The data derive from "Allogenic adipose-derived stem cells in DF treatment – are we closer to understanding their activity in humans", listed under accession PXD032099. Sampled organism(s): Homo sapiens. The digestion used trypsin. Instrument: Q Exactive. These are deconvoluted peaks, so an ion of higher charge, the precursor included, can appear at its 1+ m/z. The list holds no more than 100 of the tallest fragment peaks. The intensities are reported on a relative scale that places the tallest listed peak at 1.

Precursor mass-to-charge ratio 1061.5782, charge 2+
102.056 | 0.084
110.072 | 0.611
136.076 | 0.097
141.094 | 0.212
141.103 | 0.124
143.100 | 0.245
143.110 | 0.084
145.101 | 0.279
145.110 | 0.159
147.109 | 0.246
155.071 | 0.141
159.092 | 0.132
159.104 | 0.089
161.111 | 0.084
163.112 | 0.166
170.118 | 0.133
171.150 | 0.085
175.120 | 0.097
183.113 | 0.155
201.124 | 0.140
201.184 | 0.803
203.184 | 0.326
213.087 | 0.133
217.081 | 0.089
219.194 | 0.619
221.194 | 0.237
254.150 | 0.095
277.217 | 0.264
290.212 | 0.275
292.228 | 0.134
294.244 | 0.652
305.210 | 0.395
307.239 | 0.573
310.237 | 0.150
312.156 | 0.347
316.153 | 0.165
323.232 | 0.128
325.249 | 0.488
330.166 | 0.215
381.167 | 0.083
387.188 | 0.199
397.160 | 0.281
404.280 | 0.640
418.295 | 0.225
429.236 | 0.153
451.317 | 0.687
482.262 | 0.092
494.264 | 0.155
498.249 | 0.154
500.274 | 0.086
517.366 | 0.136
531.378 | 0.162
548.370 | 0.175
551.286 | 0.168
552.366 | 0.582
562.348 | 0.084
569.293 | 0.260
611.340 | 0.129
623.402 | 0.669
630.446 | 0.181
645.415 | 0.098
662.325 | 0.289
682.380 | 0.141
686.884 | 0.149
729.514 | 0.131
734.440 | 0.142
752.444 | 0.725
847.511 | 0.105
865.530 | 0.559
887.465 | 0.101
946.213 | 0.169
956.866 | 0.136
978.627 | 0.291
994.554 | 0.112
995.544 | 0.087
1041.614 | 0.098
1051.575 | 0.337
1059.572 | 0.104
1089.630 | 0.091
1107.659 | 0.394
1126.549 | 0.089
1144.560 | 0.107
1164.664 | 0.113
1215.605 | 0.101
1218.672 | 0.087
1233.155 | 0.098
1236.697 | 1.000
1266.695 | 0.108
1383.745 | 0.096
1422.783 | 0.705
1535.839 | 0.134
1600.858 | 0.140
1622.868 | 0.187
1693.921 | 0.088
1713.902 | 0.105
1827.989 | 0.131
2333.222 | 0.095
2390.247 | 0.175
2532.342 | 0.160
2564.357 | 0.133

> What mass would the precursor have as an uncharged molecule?
Result 2121.142 Da; calc: (m/z − 1.00728) × 2.

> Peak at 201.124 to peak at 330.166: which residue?
Gap 129.042: glutamate (E), residue mass 129.043.

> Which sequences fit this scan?
LSEVASLWEELLEATK[iTRAQ8plex]
Match confidence: 99%

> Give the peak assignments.
Imm-E = 102.056, Imm-W = 159.092, b2-H2O+ = 183.113, b2+ = 201.124, b3-H2O+ = 312.156, int(SEV) = 316.153, b3+ = 330.166, int(SEVA) = 387.188, b4+ = 429.236, y1+ = 451.317, b5-H2O+ = 482.262, b5+ = 500.274, y2+ = 552.366, b6-H2O+ = 569.293, y3+ = 623.402, b7-H2O+ = 682.380, y4-H2O+ = 734.440, y4+ = 752.444, y5-H2O+ = 847.511, y5+ = 865.530, y6+ = 978.627, y7-H2O+ = 1089.630, y7+ = 1107.659, b10-H2O+ = 1126.549, b10+ = 1144.560, y8-H2O+ = 1218.672, y8+ = 1236.697, y9+ = 1422.783, y10+ = 1535.839, y12+ = 1693.921

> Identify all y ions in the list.
y1, y2, y3, y4, y5, y6, y7, y8, y9, y10 and y12.

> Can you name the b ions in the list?
b2, b3, b4, b5 and b10.